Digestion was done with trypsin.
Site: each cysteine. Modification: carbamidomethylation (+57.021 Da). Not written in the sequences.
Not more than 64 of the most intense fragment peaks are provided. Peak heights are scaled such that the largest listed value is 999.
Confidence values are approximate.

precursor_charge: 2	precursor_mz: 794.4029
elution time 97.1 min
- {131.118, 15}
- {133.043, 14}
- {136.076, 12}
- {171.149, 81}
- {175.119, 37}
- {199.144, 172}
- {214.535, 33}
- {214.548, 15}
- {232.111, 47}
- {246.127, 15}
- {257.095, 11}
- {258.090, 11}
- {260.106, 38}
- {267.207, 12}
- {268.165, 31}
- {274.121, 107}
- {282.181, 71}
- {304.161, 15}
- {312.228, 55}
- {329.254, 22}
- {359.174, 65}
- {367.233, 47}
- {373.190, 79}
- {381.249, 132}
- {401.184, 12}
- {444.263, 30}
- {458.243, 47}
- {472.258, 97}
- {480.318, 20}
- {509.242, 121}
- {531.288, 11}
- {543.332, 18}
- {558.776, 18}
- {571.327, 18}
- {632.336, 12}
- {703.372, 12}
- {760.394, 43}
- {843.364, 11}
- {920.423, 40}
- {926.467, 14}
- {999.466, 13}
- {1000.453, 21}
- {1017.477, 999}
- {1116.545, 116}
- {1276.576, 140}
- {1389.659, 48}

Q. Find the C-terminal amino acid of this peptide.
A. R = arginine.

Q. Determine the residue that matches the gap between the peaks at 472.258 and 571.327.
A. With a residue mass of 99.068, valine (V) matches the gap of 99.069.

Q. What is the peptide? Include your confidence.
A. VVICVPCGATQVER
Probability: 0.99

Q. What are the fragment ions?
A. 175.119 (y1), 304.161 (y2), 531.288 (y4), 632.336 (y5), 703.372 (y6), 760.394 (y7), 920.423 (y8), 1017.477 (y9), 509.242 (y9++), 1116.545 (y10), 558.776 (y10++), 1276.576 (y11), 1389.659 (y12), 199.144 (b2), 312.228 (b3), 472.258 (b4), 571.327 (b5), 999.466 (y9-H2O), 1000.453 (y9-NH3), 171.149 (a2), 444.263 (a4), 543.332 (a5), 232.111 (internal CV-CO), 246.127 (internal IC-CO), 258.090 (internal PC), 260.106 (internal CV), 274.121 (internal IC), 373.190 (internal VIC), 133.043 (imm(C(cam)))

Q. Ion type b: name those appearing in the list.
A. b2, b3, b4 and b5.

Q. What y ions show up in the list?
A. y1, y2, y4, y5, y6, y7, y8, y9, y10, y11 and y12.

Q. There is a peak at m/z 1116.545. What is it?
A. The ion y10 accounts for m/z 1116.545: the last 10 residues (VPCGATQVER), charge 1+.